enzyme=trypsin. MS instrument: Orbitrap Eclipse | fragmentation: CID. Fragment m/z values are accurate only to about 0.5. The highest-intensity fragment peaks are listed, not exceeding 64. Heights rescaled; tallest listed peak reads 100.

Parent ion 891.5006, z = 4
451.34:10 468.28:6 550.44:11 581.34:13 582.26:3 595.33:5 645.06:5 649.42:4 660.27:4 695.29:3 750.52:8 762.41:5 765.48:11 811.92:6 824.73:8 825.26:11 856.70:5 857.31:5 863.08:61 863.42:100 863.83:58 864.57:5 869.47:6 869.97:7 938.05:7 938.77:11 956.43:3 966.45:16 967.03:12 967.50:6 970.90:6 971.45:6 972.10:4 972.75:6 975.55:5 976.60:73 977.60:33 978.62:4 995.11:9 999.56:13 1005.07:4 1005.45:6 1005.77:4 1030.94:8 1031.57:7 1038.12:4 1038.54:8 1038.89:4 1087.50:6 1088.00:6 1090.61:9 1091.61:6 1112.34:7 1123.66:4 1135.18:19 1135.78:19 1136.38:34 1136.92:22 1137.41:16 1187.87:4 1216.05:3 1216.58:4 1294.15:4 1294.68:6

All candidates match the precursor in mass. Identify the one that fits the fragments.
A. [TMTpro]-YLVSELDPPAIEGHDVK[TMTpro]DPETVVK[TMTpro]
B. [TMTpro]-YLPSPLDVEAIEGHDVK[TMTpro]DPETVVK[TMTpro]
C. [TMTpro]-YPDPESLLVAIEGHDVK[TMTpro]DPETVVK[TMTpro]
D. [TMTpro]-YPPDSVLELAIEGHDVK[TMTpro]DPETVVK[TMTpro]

B
Ion matches (b and y): 25 for A, 31 for B, 24 for C and 25 for D.

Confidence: 0.99
Ion assignments:
y1: 451.34
y2: 550.44
y3: 649.42
y4: 750.52
y6: 976.60
y11++: 938.05
y12++: 967.03
y16++: 1187.87
y22+++: 995.11
b1: 468.28
b2: 581.34
b4: 765.48
b6: 975.55
b7: 1090.61
b18+++: 863.08
b20+++: 938.77
b23+++: 1038.54
y17+++ or b17+++: 825.26
b2 iso1: 582.26
y6 iso1: 977.60